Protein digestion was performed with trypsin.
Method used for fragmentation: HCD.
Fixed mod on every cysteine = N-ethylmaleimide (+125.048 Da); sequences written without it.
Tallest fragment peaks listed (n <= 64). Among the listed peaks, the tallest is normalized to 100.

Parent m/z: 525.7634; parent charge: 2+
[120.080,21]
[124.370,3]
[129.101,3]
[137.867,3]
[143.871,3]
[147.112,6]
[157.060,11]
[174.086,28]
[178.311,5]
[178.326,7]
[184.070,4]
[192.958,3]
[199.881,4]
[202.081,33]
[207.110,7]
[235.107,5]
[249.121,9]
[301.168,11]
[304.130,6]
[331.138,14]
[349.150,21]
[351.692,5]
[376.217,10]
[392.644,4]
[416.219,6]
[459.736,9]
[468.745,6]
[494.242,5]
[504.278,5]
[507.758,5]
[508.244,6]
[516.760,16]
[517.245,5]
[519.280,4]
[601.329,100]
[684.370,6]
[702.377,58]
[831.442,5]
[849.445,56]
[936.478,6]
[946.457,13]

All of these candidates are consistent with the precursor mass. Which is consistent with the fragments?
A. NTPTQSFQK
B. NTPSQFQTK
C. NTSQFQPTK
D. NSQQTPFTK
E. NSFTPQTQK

NSFTPQTQK, choice E. b and y ions with a match: 3 for A, 4 for B, 3 for C, 5 for D and 12 for E.

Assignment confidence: almost certain, 99%
Labelled peaks: 601.329 = y5, 702.377 = y6, 849.445 = y7, 202.081 = b2, 174.086 = a2, 120.080 = imm. F, 349.150 = b3, 516.760 = precursor-H2O++, 331.138 = b3-H2O, 301.168 = y5++, 376.217 = y3, 249.121 = FT internal, 459.736 = y8-H2O++, 468.745 = y8++, 147.112 = y1, 416.219 = y7-H2O++, 684.370 = y6-H2O, 936.478 = y8, 504.278 = y4, 235.107 = SF internal, 351.692 = y6++, 831.442 = y7-H2O, 517.245 = precursor-NH3++, 184.070 = b2-H2O, 129.101 = y1-H2O